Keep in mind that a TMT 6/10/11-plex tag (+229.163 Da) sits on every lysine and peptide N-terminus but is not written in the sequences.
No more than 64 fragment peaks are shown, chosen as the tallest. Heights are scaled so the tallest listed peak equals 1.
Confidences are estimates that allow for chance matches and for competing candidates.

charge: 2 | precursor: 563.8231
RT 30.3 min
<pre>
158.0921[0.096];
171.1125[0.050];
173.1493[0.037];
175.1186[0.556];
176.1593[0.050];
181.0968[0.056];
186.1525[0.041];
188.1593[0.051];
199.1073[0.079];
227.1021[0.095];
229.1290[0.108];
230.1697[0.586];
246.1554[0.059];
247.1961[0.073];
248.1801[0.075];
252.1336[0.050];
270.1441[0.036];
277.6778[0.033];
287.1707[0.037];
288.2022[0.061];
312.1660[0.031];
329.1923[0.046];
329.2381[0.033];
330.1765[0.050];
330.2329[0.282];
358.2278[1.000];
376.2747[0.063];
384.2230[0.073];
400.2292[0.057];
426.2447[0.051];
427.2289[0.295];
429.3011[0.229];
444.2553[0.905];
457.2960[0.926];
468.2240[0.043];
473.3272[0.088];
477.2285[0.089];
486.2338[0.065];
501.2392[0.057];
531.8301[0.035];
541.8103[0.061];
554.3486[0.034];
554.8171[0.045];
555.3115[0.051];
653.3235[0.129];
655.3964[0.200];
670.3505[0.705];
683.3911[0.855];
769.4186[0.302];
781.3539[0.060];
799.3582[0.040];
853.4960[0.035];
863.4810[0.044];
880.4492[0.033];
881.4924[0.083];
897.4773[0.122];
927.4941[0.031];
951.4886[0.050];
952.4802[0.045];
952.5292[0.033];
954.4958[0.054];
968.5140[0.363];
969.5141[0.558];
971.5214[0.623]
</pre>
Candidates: {"QVPEPTAR": "very strong"}
Theoretical neutral mass: 1125.6345 Da; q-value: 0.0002; Neutral mass: 1125.632 Da; Order not fixed by the main ion series: P5-T6
Peak identities:
- y_1-NH3, 158.0921
- internal-PT-CO, 171.1125
- y_1, 175.1186
- internal-PT-H2O, 181.0968
- internal-PT, 199.1073
- internal-PE, 227.1021
- y_2-NH3, 229.1290
- tag ion, 230.1697
- y_2, 246.1554
- internal-PTA-H2O, 252.1336
- internal-PTA, 270.1441
- y_3-H2O, 329.1923
- y_3-NH3, 330.1765
- a_1, 330.2329
- b_1, 358.2278
- y_4-H2O, 426.2447
- y_4-NH3, 427.2289
- a_2, 429.3011
- y_4, 444.2553
- b_2, 457.2960
- b_3, 554.3486
- precursor-H2O 2+, 554.8171
- precursor-NH3 2+, 555.3115
- y_6-NH3, 653.3235
- a_4, 655.3964
- y_6, 670.3505
- b_4, 683.3911
- y_7, 769.4186
- a_6, 853.4960
- b_6-H2O, 863.4810
- b_6, 881.4924
- b_7, 952.5292

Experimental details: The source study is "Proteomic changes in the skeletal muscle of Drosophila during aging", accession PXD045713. The analysed material came from Drosophila melanogaster. Sample conditions: run type: fraction series; strain: w1118; material: thorax (skeletal muscle), male; mixed conditions: age 1 week and 8 weeks; fraction: 5. The enzyme used for digestion was trypsin. Instrument = Orbitrap Fusion; fragmentation = HCD.